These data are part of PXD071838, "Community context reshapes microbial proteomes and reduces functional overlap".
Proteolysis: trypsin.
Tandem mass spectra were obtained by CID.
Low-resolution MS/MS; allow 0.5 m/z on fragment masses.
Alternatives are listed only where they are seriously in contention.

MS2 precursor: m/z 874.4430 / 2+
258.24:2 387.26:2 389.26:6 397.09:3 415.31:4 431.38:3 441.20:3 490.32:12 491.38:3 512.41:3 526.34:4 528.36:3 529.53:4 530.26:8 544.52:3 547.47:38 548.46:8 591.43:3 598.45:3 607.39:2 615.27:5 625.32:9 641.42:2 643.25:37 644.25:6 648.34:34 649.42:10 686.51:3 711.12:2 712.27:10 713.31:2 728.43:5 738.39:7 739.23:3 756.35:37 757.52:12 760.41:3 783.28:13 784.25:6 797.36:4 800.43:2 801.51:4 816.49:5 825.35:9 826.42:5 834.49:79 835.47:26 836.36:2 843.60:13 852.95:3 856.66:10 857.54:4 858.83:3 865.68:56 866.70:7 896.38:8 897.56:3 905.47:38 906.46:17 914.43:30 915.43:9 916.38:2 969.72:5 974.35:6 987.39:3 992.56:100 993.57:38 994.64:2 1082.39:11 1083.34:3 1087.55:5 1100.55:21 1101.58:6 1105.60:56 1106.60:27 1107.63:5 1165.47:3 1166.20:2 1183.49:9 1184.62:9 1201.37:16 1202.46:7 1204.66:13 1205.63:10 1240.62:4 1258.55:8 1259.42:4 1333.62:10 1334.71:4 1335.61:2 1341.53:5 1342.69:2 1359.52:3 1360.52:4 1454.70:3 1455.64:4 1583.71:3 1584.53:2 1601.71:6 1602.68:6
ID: IDGEEVLSAWTGTLEK
Conf.: high, 99%
Theoretical neutral mass: 1746.8676 Da
Intensity explained: 83%
Backbone bonds with an ion: 12 of 15
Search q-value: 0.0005
Source protein: Phosphoribosylformylglycinamidine synthase (SAMN02745229_03150, A0A1M6BFQ8)
Species: Butyrivibrio fibrisolvens
Measured neutral mass: 1746.871 Da
Residues the ladder does not order: I1-D2, G3-E4, L14-E15
Explained peaks:
387.26,a4
389.26,y3
397.09,b4-H2O
415.31,b4
490.32,y4
491.38,y4 iso1
526.34,b5-H2O
530.26,y5-NH3
547.47,y5
548.46,y5 iso1
615.27,a6
625.32,b6-H2O
643.25,b6
644.25,b6 iso1
648.34,y6
649.42,y6 iso1
728.43,a7
738.39,b7-H2O
739.23,b7-H2O iso1
756.35,b7
757.52,b7 iso1
760.41,y14++
816.49,y7-H2O
825.35,b8-H2O
826.42,b8-H2O iso1
834.49,y7
835.47,y7 iso1
843.60,b8
865.68,p-H2O++
896.38,b9-H2O
897.56,b9-H2O iso1
905.47,y8
906.46,y8 iso1
914.43,b9
915.43,b9 iso1
992.56,y9
993.57,y9 iso1
1082.39,b10-H2O
1083.34,b10-H2O iso1
1087.55,y10-H2O
1100.55,b10
1101.58,b10 iso1
1105.60,y10
1106.60,y10 iso1
1183.49,b11-H2O
1204.66,y11
1205.63,y11 iso1
1240.62,b12-H2O
1258.55,b12
1259.42,b12 iso1
1333.62,y12
1334.71,y12 iso1
1359.52,b13
1454.70,b14-H2O
1583.71,b15-H2O
1584.53,b15-H2O iso1
1601.71,b15
1602.68,b15 iso1